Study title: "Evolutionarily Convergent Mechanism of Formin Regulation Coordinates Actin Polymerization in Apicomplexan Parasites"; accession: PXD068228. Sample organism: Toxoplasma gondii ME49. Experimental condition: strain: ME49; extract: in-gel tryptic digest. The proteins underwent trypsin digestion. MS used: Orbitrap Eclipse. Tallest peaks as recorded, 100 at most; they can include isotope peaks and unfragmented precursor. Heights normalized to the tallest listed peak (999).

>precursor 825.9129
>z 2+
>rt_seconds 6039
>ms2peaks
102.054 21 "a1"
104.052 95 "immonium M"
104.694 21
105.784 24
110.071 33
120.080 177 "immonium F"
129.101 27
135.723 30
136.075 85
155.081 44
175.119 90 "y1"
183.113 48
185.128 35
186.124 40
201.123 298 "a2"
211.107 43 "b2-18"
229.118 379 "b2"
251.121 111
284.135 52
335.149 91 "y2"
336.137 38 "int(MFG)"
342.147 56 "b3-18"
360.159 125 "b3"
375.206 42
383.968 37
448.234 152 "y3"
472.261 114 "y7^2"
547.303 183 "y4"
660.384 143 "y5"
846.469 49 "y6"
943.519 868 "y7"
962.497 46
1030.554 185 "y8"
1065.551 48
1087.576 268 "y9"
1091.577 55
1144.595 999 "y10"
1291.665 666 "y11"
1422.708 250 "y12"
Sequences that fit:
1. EVMFGGSPWIVLC(cam)R [very strong, 99%]
Backbone bonds with an ion: 12 of 13
Protein match: Transmembrane protein (TGME49_226580, S8G616)
Residues the ladder does not order: E1-V2